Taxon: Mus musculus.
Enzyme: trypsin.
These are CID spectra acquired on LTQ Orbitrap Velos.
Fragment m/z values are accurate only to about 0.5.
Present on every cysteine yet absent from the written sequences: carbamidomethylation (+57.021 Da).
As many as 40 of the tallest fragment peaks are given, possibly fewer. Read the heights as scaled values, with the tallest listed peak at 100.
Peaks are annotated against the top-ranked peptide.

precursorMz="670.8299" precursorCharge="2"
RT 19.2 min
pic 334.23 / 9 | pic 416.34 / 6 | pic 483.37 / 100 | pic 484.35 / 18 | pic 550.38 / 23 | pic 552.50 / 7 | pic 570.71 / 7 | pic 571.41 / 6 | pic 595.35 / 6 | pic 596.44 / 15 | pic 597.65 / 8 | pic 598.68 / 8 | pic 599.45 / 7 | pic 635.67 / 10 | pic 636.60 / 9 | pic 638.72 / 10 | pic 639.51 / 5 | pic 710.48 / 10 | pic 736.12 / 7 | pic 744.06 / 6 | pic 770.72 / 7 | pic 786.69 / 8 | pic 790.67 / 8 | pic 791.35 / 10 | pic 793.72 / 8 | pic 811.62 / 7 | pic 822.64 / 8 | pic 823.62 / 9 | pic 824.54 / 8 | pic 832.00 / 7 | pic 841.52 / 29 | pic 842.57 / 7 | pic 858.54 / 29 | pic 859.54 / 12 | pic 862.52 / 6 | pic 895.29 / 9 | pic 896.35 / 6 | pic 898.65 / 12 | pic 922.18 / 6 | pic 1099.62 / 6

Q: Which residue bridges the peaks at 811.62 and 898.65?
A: A difference of 87.03 is observed; it matches serine (S), residue mass 87.03.

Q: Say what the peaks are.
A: 483.37 [y5], 484.35 [y5 13C], 596.44 [y6], 635.67 [y12 2+], 710.48 [y7], 811.62 [y8], 841.52 [b8-NH3], 842.57 [b8-NH3 13C], 858.54 [b8], 859.54 [b8 13C], 898.65 [y9]

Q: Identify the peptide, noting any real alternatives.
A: AENQSTNLPGPGR
Certainty: near certain

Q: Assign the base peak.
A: The ion at m/z 483.37 is y5, corresponding to the last 5 residues (PGPGR), charge 1+.

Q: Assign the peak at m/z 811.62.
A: The ion y8 accounts for m/z 811.62: the last 8 residues (TNLPGPGR), charge 1+.

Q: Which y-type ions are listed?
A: y5, y6, y7, y8, y9 and y12.

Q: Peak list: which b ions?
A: b8.